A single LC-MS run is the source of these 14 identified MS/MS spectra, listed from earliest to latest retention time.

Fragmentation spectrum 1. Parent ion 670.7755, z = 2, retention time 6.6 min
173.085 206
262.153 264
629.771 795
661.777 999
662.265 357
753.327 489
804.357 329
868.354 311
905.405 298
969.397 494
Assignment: QGGETDSM[Oxidation]QESR
Assignment confidence: 90%
Chemical formula: C49H81N17O25S
Calculated monoisotopic mass: 1339.5310 Da
Explained intensity: 64%
Bond coverage: 4 of 11
Protein: ATP-dependent protease ATPase subunit HslU (hslU, A0A1M6EY39)
Peak assignments: 661.777 -> prec-18^2, 969.397 -> y8, 753.327 -> y6, 662.265 -> prec-17^2, 868.354 -> y7, 262.153 -> y2

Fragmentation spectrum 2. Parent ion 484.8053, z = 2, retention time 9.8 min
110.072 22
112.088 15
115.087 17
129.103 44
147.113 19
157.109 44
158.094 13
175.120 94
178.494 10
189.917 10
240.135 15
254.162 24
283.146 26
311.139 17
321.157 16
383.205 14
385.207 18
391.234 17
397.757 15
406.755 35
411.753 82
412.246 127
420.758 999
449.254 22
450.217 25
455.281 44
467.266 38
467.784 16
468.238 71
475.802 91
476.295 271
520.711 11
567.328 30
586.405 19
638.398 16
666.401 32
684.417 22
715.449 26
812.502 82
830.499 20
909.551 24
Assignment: RPELAVRK
Assignment confidence: 99%
Chemical formula: C42H77N15O11
Calculated monoisotopic mass: 967.5927 Da
Explained intensity: 32%
Bond coverage: 6 of 7
Protein: Large ribosomal subunit protein uL13 (rplM, A0A1M6GB11)
Peak assignments: 476.295 -> prec-17^2, 475.802 -> prec-18^2, 812.502 -> y7, 411.753 -> b7^2, 129.103 -> y1-18, 406.755 -> y7^2, 666.401 -> b6, 567.328 -> b5, 715.449 -> y6, 254.162 -> b2, 147.113 -> y1, 586.405 -> y5, 638.398 -> a6, 112.088 -> imm(R-17), 240.135 -> b4-17^2, 383.205 -> b3

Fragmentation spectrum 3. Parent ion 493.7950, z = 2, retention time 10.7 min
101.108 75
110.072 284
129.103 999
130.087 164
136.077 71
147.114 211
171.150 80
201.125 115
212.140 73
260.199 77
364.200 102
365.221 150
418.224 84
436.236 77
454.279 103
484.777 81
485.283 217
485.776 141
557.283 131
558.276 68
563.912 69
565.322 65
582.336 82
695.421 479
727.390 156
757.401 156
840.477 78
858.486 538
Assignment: KYLQGHLK
Assignment confidence: 99%
Chemical formula: C46H75N13O11
Calculated monoisotopic mass: 985.5709 Da
Explained intensity: 74%
Bond coverage: 6 of 7
Protein: Predicted nucleotidyltransferase (SAMN02745219_02783, A0A1M6K3R1)
Peak assignments: 129.103 -> y1-18, 858.486 -> y7, 695.421 -> y6, 110.072 -> imm(H), 485.283 -> prec-17^2, 147.114 -> y1, 130.087 -> y1-17, 727.390 -> b6, 454.279 -> y4, 364.200 -> b6^2, 582.336 -> y5, 840.477 -> b7, 260.199 -> y2, 101.108 -> a1, 136.077 -> imm(Y)

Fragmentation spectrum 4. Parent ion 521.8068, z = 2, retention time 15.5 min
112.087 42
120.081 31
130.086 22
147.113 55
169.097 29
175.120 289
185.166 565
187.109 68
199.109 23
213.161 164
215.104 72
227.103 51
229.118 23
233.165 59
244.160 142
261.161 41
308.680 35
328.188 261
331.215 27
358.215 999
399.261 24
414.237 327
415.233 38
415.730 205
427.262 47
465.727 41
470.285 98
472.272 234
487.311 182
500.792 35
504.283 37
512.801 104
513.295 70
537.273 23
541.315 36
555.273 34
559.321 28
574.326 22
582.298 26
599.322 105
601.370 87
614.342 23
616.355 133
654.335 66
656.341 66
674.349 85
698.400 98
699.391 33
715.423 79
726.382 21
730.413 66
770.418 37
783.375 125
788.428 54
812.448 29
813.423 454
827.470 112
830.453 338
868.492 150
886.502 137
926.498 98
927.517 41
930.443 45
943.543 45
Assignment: VIDVEGVRR
Assignment confidence: 99%
Chemical formula: C44H79N15O14
Calculated monoisotopic mass: 1041.5931 Da
Explained intensity: 71%
Bond coverage: 6 of 8
Protein: Large ribosomal subunit protein uL10 (rplJ, A0A1M6LZF4)
Peak assignments: 358.215 -> y6^2, 185.166 -> a2, 813.423 -> y7-17, 830.453 -> y7, 175.120 -> y1, 328.188 -> b3, 472.272 -> y8^2, 415.730 -> y7^2, 487.311 -> y4, 213.161 -> b2, 868.492 -> b8, 244.160 -> y4^2, 616.355 -> y5, 599.322 -> y5-17, 512.801 -> prec-18^2, 470.285 -> y4-17, 698.400 -> y6-17, 715.423 -> y6, 215.104 -> internal DV, 513.295 -> prec-17^2, 187.109 -> internal DV-28, 427.262 -> b4, 943.543 -> y8, 112.087 -> imm(R-17), 308.680 -> y5^2, 812.448 -> y7-18, 399.261 -> a4, 229.118 -> internal ID

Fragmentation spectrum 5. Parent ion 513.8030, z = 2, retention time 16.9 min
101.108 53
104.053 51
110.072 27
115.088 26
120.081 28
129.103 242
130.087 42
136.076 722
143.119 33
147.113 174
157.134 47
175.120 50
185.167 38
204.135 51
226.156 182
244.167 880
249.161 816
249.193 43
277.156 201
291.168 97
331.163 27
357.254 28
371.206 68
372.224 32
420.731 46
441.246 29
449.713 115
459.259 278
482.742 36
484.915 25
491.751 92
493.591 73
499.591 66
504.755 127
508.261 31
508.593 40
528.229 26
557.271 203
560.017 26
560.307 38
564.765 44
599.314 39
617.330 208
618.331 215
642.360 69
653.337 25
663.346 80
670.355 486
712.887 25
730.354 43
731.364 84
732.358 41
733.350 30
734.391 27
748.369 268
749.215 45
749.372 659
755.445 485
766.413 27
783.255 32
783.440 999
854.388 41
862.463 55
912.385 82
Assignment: RVDGELLPK
Assignment confidence: 99%
Chemical formula: C45H79N13O14
Calculated monoisotopic mass: 1025.5869 Da
Explained intensity: 42%
Bond coverage: 5 of 8
Peak assignments: 783.440 -> b7, 244.167 -> y2, 670.355 -> b6, 755.445 -> a7, 129.103 -> y1-18, 557.271 -> b5, 226.156 -> y2-18, 147.113 -> y1, 642.360 -> a6, 371.206 -> b3, 101.108 -> imm(K), 130.087 -> y1-17, 357.254 -> y3, 766.413 -> b7-17

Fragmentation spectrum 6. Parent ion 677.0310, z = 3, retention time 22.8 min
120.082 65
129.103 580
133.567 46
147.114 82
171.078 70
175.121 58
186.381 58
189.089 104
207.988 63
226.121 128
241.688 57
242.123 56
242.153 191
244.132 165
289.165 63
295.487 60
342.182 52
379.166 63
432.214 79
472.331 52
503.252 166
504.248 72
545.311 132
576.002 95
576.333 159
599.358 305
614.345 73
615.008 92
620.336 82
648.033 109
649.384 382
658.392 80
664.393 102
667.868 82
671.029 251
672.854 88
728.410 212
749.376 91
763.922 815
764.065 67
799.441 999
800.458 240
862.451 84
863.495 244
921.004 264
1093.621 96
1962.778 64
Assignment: STDKAAEEAREQQLALLR
Assignment confidence: 90%
Chemical formula: C84H145N27O31
Calculated monoisotopic mass: 2028.0600 Da
Explained intensity: 58%
Bond coverage: 8 of 17
Protein: Uncharacterized protein (SAMN02745219_02005, A0A1M6HG52)
Peak assignments: 799.441 -> y14^2, 763.922 -> y13^2, 599.358 -> y10^2, 921.004 -> y16^2, 671.029 -> prec-18^3, 863.495 -> y15^2, 728.410 -> y12^2, 242.153 -> internal QL, 503.252 -> b5, 244.132 -> internal DK, 576.333 -> y15^3 M+1, 189.089 -> b2, 576.002 -> y15^3, 862.451 -> b16-18^2, 432.214 -> b4, 614.345 -> y16^3, 171.078 -> b2-18, 175.121 -> y1, 472.331 -> y4

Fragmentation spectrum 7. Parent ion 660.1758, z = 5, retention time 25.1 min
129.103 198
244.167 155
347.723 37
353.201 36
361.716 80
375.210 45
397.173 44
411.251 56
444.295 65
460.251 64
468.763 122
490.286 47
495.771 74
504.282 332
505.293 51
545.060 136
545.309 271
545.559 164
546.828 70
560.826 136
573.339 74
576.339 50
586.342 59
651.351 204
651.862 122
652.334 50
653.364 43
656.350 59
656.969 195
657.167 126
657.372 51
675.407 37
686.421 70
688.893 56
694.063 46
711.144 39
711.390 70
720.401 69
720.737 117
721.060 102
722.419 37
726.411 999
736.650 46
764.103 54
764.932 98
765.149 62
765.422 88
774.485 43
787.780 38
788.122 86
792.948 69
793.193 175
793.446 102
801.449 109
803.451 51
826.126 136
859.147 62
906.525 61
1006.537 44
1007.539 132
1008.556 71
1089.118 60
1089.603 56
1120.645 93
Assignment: KLITHEVDALPVVRPVEGGDKNKDLEVIGR
Assignment confidence: 90%
Chemical formula: C145H246N42O45
Calculated monoisotopic mass: 3295.8252 Da
Explained intensity: 43%
Bond coverage: 11 of 29
Protein: CBS domain-containing protein (SAMN02745219_00019, A0A1M6A5Q1)
Peak assignments: 726.411 -> y20^3, 504.282 -> b9^2, 826.126 -> y23^3, 560.826 -> b10^2, 468.763 -> b8^2, 801.449 -> y7, 1120.645 -> b10, 361.716 -> b6^2, 495.771 -> b9-17^2, 573.339 -> y5, 686.421 -> y6, 444.295 -> y4, 460.251 -> b8-17^2, 859.147 -> y24^3, 1089.118 -> y20^2, 586.342 -> y10^2, 411.251 -> b7^2, 764.103 -> y21^3, 694.063 -> y19^3, 787.780 -> y22^3, 722.419 -> b6, 353.201 -> b6-17^2

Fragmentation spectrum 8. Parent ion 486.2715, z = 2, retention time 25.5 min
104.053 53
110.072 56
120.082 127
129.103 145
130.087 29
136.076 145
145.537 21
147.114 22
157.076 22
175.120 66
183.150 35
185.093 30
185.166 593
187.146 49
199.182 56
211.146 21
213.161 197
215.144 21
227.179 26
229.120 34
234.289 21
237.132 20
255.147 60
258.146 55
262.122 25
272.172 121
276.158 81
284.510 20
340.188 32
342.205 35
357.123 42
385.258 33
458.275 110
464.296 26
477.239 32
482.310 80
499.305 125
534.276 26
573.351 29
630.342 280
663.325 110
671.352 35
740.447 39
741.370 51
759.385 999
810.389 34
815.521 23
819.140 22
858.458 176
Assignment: LVEMNLPR
Assignment confidence: 99%
Chemical formula: C42H74N12O12S
Calculated monoisotopic mass: 970.5270 Da
Explained intensity: 64%
Bond coverage: 7 of 7
Protein: RNA polymerase sigma factor (SAMN02745219_01978, A0A1M6HDQ1)
Peak assignments: 759.385 -> y6, 185.166 -> a2, 630.342 -> y5, 213.161 -> b2, 858.458 -> y7, 499.305 -> y4, 272.172 -> y2, 175.120 -> y1, 255.147 -> y2-17, 104.053 -> imm(M), 741.370 -> y6-18, 183.150 -> internal LP-28, 342.205 -> b3, 229.120 -> internal VE, 385.258 -> y3, 211.146 -> internal LP

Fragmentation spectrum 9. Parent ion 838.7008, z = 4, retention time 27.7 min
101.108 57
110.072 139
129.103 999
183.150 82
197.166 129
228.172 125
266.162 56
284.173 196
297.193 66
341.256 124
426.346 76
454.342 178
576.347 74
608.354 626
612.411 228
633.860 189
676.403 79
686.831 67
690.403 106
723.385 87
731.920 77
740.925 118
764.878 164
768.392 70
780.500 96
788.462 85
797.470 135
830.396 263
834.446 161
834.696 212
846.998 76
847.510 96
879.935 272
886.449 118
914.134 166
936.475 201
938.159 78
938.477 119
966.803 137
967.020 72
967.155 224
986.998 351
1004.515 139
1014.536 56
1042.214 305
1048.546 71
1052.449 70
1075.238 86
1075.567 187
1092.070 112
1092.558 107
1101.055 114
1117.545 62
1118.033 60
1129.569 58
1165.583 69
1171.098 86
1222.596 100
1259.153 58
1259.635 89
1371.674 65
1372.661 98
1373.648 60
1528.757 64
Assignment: KVLISAPAKNEDITIVMGVNEDKYDPAQHR
Assignment confidence: 90%
Chemical formula: C146H239N41O47S
Calculated monoisotopic mass: 3350.7293 Da
Explained intensity: 56%
Bond coverage: 18 of 29
Protein: Glyceraldehyde-3-phosphate dehydrogenase (SAMN02745219_00963, A0A1M6DLS5)
Peak assignments: 986.998 -> y17^2, 1042.214 -> y28^3, 879.935 -> y15^2, 830.396 -> y14^2, 612.411 -> b6, 834.696 -> prec-17^4 M+1, 936.475 -> y16^2, 633.860 -> b12^2, 1075.567 -> y29^3 M+1, 454.342 -> b4, 914.134 -> y24^3, 764.878 -> y13^2, 834.446 -> prec-17^4, 110.072 -> imm(H), 1004.515 -> y27^3, 966.803 -> y26^3, 797.470 -> b15^2, 228.172 -> b2, 341.256 -> b3, 740.925 -> b14^2, 1101.055 -> y19^2, 690.403 -> b13^2, 1222.596 -> y21^2, 780.500 -> b8, 1075.238 -> y29^3, 788.462 -> b15-18^2, 731.920 -> b14-18^2, 426.346 -> a4, 846.998 -> b16^2, 576.347 -> b11^2, 1165.583 -> y20^2, 686.831 -> y11^2, 297.193 -> internal PAK, 1129.569 -> y9, 101.108 -> a1, 1014.536 -> y8

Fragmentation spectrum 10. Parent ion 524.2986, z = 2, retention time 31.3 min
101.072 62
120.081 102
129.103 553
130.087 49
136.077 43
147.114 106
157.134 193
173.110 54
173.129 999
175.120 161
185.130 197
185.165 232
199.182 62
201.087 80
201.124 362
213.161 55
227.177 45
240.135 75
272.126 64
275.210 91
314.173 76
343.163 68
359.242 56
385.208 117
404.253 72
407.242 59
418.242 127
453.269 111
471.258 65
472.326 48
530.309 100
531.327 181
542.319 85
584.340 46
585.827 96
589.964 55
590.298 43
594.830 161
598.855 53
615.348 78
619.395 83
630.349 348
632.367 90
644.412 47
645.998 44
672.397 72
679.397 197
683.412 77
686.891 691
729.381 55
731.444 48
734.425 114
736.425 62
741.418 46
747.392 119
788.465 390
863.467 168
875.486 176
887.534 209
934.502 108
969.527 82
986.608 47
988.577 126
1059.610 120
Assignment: LAEDFILAR
Assignment confidence: 90%
Chemical formula: C48H78N12O14
Calculated monoisotopic mass: 1046.5760 Da
Explained intensity: 15%
Bond coverage: 7 of 8
Peak assignments: 185.130 -> b2, 157.134 -> a2, 863.467 -> y7, 175.120 -> y1, 734.425 -> y6, 934.502 -> y8, 120.081 -> imm(F), 619.395 -> y5, 314.173 -> b3, 359.242 -> y3, 472.326 -> y4

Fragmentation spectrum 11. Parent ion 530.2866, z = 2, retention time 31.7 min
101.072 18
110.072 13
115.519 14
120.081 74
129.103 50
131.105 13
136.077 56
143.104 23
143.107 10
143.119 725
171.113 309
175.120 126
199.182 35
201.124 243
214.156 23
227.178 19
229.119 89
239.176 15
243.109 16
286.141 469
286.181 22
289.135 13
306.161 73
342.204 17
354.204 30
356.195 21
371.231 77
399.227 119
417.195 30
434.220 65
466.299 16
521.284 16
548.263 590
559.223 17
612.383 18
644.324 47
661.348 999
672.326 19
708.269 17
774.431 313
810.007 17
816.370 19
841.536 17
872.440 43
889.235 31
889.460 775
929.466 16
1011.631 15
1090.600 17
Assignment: GLDILNQMR
Assignment confidence: 99%
Chemical formula: C44H78N14O14S
Calculated monoisotopic mass: 1058.5543 Da
Explained intensity: 90%
Bond coverage: 7 of 8
Peak assignments: 661.348 -> y5, 889.460 -> y7, 143.119 -> a2, 548.263 -> y4, 286.141 -> b3, 774.431 -> y6, 171.113 -> b2, 201.124 -> internal LD-28, 175.120 -> y1, 399.227 -> b4, 229.119 -> internal LD, 371.231 -> a4, 306.161 -> y2, 434.220 -> y3, 644.324 -> y5-17, 872.440 -> y7-17, 199.182 -> internal IL-28, 417.195 -> y3-17, 356.195 -> internal LNQ, 227.178 -> internal IL, 101.072 -> imm(Q), 342.204 -> internal LDI, 243.109 -> internal NQ, 521.284 -> prec-18^2, 289.135 -> y2-17

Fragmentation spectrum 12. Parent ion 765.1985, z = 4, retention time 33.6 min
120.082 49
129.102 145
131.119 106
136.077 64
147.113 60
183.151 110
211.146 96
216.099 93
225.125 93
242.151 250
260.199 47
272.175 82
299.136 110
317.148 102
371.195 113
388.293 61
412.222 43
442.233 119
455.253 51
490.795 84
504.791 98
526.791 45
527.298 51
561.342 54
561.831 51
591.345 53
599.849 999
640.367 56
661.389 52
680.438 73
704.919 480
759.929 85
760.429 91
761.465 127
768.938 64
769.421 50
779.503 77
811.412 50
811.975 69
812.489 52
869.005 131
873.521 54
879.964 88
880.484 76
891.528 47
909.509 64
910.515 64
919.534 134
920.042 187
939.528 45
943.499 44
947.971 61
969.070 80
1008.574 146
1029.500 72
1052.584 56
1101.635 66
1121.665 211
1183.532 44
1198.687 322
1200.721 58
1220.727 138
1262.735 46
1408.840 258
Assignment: LQEAPIKEVLVTNTIPIPPEKMIDKIK
Assignment confidence: 99%
Chemical formula: C140H241N33O40S
Calculated monoisotopic mass: 3056.7559 Da
Explained intensity: 78%
Bond coverage: 16 of 26
Protein: Ribose-phosphate pyrophosphokinase (prs, A0A1M6CUL5)
Peak assignments: 599.849 -> y10^2, 704.919 -> y12^2, 1198.687 -> y10, 1408.840 -> y12, 242.151 -> b2, 1121.665 -> b10, 920.042 -> y16^2 M+1, 1008.574 -> b9, 129.102 -> y1-18, 1220.727 -> b11, 919.534 -> y16^2, 869.005 -> y15^2, 761.465 -> y13^2, 442.233 -> b4, 371.195 -> b3, 183.151 -> internal PI-28, 299.136 -> internal TNT-18, 317.148 -> internal TNT, 504.791 -> b9^2, 211.146 -> internal PI, 216.099 -> internal TN, 225.125 -> b2-17, 760.429 -> b14-17^2, 759.929 -> b14-18^2, 969.070 -> y17^2, 680.438 -> internal PIKEVL, 811.975 -> y14^2, 1101.635 -> y9, 910.515 -> y16-18^2, 909.509 -> b8, 768.938 -> b14^2, 388.293 -> y3, 147.113 -> y1, 561.342 -> b10^2, 591.345 -> y10-17^2, 661.389 -> b12^2, 455.253 -> b8^2, 260.199 -> y2

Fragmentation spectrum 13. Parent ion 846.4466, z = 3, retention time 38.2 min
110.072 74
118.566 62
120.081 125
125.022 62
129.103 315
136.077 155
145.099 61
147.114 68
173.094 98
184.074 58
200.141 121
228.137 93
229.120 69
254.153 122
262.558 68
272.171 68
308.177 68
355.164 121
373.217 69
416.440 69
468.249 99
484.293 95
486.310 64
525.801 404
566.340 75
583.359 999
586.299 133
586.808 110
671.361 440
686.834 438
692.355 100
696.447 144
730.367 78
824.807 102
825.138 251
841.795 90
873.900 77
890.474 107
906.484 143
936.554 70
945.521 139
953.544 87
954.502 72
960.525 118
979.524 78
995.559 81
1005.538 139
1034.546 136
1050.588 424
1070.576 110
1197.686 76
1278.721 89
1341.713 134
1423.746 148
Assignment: ATVEQMVEKVSGPMPQEIPLTPR
Assignment confidence: 90%
Chemical formula: C110H185N29O35S2
Calculated monoisotopic mass: 2536.3029 Da
Explained intensity: 36%
Bond coverage: 8 of 22
Protein: ATP-dependent Clp protease ATP-binding subunit ClpC (SAMN02745219_02750, A0A1M6JZ95)
Peak assignments: 583.359 -> y5, 1050.588 -> y9, 525.801 -> y9^2, 696.447 -> y6, 254.153 -> b3-18, 355.164 -> internal PQE, 468.249 -> internal PQEI, 173.094 -> b2, 953.544 -> y8, 566.340 -> y5-17, 373.217 -> y3, 272.171 -> y2, 486.310 -> y4, 145.099 -> a2

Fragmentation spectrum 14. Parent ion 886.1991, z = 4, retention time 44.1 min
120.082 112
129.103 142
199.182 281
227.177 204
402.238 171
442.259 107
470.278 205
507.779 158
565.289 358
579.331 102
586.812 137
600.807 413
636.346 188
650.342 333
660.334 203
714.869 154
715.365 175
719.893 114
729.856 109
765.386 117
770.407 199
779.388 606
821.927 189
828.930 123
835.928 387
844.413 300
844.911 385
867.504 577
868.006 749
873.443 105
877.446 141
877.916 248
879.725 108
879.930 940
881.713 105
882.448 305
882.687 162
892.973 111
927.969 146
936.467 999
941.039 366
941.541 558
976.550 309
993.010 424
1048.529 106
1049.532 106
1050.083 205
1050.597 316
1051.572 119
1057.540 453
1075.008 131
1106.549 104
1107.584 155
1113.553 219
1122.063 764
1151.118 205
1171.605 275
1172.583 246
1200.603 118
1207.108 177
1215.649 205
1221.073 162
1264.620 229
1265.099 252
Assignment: IREAKGDLMDAVEEILAETNRENANVGNSPSAK
Assignment confidence: 99%
Chemical formula: C146H245N45O55S
Calculated monoisotopic mass: 3540.7478 Da
Explained intensity: 58%
Bond coverage: 16 of 32
Protein: Ribonucleoside-triphosphate reductase class III catalytic subunit (SAMN02745219_00654, A0A1M6CET6)
Peak assignments: 936.467 -> y18^2, 879.930 -> y17^2, 1122.063 -> y21^2, 779.388 -> b14^2, 1057.540 -> y20^2, 993.010 -> y19^2, 600.807 -> b11^2, 835.928 -> b15^2, 844.911 -> y16^2 M+1, 565.289 -> b10^2, 650.342 -> b12^2, 844.413 -> y16^2, 199.182 -> internal IL-28, 1171.605 -> y22^2, 1264.620 -> y24^2, 1113.553 -> y21-17^2, 470.278 -> b4, 227.177 -> internal IL, 660.334 -> y7, 770.407 -> b7, 1207.108 -> y23^2, 715.365 -> b13^2 M+1, 402.238 -> y4, 507.779 -> b9^2, 714.869 -> b13^2, 927.969 -> b17^2, 129.103 -> y1-18, 1200.603 -> b11, 442.259 -> b8^2, 1048.529 -> y30^3, 873.443 -> y9, 881.713 -> prec-18^4

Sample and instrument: Biological source: Desulfofundulus sp. TPOSR. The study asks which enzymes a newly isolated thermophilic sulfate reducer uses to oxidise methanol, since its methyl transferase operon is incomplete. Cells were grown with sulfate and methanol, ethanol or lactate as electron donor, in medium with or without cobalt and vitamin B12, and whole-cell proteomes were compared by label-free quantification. Conditions of this sample: strain: TPOSR (DSM 110707); genome: GCF_011393055.1; material: cells; treatment: lactate (20 mM) as electron donor; time: mid-exponential phase. Proteolytic enzyme: trypsin. Mass spectrometer: Orbitrap Exploris 480. Fragmentation method: HCD.